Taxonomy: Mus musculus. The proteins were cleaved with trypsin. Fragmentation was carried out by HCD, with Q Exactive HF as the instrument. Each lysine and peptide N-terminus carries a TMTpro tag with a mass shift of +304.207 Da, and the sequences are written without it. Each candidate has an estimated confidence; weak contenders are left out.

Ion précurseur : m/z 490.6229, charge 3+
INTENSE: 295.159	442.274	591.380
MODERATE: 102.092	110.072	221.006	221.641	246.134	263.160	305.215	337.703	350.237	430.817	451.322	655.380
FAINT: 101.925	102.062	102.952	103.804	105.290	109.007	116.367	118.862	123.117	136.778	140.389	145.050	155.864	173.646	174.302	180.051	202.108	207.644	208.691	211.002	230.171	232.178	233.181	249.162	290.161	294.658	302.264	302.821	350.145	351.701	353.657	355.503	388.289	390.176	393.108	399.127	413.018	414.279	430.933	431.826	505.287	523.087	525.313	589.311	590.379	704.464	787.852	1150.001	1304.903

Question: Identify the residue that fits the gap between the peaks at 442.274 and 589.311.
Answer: The residue matching the gap of 147.037 is methionine (M) with oxidation, residue mass 147.035.

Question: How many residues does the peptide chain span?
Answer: Its length is 7 residues.

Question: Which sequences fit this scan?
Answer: HM(ox)LIGM(ox)K (95%)

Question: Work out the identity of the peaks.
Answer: 451.322 is y1, 655.380 is y3, 442.274 is b1, 221.641 is b1++, 589.311 is b2, 295.159 is b2++, 351.701 is b3++, 591.380 is y3-CH4SO, 704.464 is y4-CH4SO, 525.313 is b2-CH4SO, 414.279 is a1, 110.072 is H immonium, 305.215 is intact tag

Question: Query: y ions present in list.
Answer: y1 and y3.